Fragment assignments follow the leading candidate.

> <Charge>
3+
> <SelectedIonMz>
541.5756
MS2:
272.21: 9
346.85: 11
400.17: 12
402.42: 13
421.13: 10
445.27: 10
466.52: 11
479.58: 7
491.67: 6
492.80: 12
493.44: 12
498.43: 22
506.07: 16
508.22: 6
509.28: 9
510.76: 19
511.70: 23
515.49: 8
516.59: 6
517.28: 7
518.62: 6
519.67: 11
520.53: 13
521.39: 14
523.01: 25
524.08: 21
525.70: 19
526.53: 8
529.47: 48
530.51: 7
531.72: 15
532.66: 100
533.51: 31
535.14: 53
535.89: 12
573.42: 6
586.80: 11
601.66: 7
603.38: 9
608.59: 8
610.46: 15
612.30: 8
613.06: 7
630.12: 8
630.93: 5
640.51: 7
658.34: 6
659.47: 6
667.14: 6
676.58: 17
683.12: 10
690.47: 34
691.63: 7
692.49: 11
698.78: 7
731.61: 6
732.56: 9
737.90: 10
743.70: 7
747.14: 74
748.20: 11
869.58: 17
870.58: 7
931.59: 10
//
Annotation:
272.21: y2 +PR
529.47: y4 +EQ
692.49: y5 +Y
346.85: y5²⁺
525.70: y8²⁺ +QDD
573.42: b4
931.59: b7 +QDD
466.52: b7²⁺
612.30: b9²⁺ +YE
676.58: b10²⁺ +Q
603.38: b9-H2O²⁺
530.51: y4 M+1
Putative IDs:
1) KWEEQDDYEQPR, probability 0.98
Theoretical neutral mass: 1621.7009 Da
Precursor error: +2.5 ppm
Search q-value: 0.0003
Neutral mass: 1621.705 Da

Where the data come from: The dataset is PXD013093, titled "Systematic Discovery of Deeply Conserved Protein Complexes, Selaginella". Material from Selaginella moellendorffii was analysed. Recorded for this sample: run type: fraction series; material: green tissue; extract: native protein extract, size exclusion chromatography; fraction: SEC fraction 06. Protein cleavage by trypsin. The instrument in this experiment was Orbitrap Fusion Lumos. Low-resolution MS/MS; allow 0.5 m/z on fragment masses.